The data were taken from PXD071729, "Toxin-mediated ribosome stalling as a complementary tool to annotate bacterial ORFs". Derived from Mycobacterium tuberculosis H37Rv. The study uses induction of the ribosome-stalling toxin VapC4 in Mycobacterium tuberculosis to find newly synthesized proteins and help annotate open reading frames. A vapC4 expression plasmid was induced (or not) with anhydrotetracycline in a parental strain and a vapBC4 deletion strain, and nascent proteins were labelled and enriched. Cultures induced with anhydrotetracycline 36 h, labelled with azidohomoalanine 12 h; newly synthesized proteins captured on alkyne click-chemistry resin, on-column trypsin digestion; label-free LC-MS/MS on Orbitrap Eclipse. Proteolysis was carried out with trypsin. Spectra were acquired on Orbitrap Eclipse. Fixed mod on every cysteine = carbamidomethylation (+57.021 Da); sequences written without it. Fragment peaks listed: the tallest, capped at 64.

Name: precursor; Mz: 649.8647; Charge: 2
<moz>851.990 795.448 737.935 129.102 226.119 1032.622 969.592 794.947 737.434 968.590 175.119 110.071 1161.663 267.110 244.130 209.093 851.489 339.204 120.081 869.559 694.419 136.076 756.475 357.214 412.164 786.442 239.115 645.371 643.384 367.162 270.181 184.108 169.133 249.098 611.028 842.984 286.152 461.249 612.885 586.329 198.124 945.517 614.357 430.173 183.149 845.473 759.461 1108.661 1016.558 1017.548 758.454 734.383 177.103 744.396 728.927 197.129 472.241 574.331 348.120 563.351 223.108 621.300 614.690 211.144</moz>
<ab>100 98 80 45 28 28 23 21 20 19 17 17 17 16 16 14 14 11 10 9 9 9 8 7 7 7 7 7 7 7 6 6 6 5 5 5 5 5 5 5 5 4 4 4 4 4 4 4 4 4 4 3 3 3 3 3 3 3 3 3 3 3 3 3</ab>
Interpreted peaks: 1032.622 is y9, 175.119 is y1, 110.071 is immonium H, 1161.663 is y10, 267.110 is b2, 869.559 is y8, 136.076 is immonium Y, 756.475 is y7, 412.164 is b3-H2O, 239.115 is a2, 643.384 is y6, 249.098 is b2-H2O, 430.173 is b3
Best hit: HEYLLNALIGR
Match probability: 99%
Mods: none; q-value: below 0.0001; Organism: Mycobacterium tuberculosis
Probably co-isolated: DKLDSYVRPLLAISAQR/3 at m/z 649.03, with 244.130 is b2, 357.214 is b3, 461.249 is y4, 472.241 is b4, 574.331 is y5, 645.371 is y6, 758.454 is y7, 968.590 is y9